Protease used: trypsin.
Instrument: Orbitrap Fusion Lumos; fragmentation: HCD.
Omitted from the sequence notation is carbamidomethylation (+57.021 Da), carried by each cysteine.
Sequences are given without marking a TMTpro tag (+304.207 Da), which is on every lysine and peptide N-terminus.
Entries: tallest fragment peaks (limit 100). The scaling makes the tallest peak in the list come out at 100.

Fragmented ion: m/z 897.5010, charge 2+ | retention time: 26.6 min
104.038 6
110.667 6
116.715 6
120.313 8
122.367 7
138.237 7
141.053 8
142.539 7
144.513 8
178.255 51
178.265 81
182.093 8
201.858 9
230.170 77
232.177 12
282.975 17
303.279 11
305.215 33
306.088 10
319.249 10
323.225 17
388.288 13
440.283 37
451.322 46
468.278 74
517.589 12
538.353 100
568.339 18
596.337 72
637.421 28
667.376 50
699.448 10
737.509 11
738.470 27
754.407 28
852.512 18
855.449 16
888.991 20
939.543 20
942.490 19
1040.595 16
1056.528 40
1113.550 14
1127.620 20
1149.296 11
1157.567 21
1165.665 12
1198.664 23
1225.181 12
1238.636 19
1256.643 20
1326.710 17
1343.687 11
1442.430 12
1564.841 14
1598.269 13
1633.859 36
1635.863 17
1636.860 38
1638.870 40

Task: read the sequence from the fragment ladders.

Charge 2+ and m/z 897.5010 put the neutral mass of the precursor at 1792.987 Da.

Starting from water plus a proton (19.018), the y series reads from the C-terminus:
y1 451.322: +432.304 = K(+304.21)
y2 538.353: +87.031 = S
y3 637.421: +99.068 = V
y4 738.470: +101.049 = T
y5 852.512: +114.042 = N
y6 939.543: +87.031 = S
y7 1040.595: +101.052 = T
y8 1127.620: +87.025 = S
y9 1198.664: +71.044 = A
y10 1326.710: +128.046 = Q
Last y -> MH+ (whole peptide): 467.28 = Y with the terminal +304.21

Reading from the N-terminal end, the b series starts at a proton (1.007):
b1 468.278: +467.271 = Y with the terminal +304.21
b2 596.337: +128.059 = Q
b3 667.376: +71.039 = A
b4 754.407: +87.031 = S
b5 855.449: +101.042 = T
b6 942.490: +87.041 = S
b7 1056.528: +114.038 = N
b8 1157.567: +101.039 = T
b9 1256.643: +99.076 = V
b10 1343.687: +87.044 = S
Last b ion to MH+ minus water: 432.30 = K(+304.21)

YQASTSNTVSK, calculated mass 1792.982 Da, is the peptide that was matched.

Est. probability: 0.99
Fragment annotation: 305.215 [cleaved tag], 440.283 [a1], 451.322 [y1], 468.278 [b1], 538.353 [y2], 568.339 [a2], 596.337 [b2], 637.421 [y3], 667.376 [b3], 738.470 [y4], 754.407 [b4], 852.512 [y5], 855.449 [b5], 888.991 [precursor-17^2], 939.543 [y6], 942.490 [b6], 1040.595 [y7], 1056.528 [b7], 1127.620 [y8], 1157.567 [b8], 1198.664 [y9], 1238.636 [b9-18], 1256.643 [b9], 1326.710 [y10], 1343.687 [b10]